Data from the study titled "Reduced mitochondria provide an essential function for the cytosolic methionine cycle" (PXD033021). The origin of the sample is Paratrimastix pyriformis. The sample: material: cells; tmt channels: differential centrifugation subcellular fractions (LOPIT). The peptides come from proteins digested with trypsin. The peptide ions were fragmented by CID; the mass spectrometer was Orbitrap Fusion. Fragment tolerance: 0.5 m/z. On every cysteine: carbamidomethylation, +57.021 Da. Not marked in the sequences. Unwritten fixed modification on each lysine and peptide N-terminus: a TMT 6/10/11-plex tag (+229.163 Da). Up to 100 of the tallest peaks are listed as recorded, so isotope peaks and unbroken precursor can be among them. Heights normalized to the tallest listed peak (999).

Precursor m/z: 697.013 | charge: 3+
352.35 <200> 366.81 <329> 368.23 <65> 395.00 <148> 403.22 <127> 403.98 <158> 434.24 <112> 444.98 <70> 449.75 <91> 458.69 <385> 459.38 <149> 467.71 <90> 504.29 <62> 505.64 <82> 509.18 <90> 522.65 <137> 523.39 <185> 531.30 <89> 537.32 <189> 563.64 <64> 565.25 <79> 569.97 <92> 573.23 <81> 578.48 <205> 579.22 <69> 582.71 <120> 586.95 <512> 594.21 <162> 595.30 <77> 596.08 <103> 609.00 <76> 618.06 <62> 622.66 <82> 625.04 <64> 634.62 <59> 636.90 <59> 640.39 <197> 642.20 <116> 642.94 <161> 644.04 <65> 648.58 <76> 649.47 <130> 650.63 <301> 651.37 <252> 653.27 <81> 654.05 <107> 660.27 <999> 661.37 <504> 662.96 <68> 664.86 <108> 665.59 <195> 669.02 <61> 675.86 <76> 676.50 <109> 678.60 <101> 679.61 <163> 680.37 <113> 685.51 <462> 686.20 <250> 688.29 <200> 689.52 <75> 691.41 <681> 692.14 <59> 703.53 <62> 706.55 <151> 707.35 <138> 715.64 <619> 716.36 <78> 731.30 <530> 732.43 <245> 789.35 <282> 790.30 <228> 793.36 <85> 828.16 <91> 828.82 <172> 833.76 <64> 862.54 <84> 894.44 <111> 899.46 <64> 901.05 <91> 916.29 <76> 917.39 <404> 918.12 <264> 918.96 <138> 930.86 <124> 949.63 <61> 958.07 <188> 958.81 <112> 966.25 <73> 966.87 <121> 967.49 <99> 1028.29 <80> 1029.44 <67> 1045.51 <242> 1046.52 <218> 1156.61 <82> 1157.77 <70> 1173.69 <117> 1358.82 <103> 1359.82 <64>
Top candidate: HGLGHGQQQQEPEMQR
Confidence in the match: confident, 99%
Other possibilities: none found
Molecular formula: C83[13C]4H138N29[15N]O28S
Calculated monoisotopic mass: 2088.0122 Da
Intensity explained: 33%
Bonds covered: 9 of 15
Measured neutral mass: 2088.017 Da
Residues whose order the peaks leave open: H1-L3, G4-H5, G6-Q7, P12-E13, M14-Q15
Ions assigned:
434.24 y3
660.27 y5
789.35 y6
917.39 y7
1045.51 y8
523.39 y8^2
537.32 b3
731.30 b5
458.69 b7^2
586.95 b9^2
715.64 b11^2
958.07 b15^2
661.37 y5 iso1
732.43 b5 iso1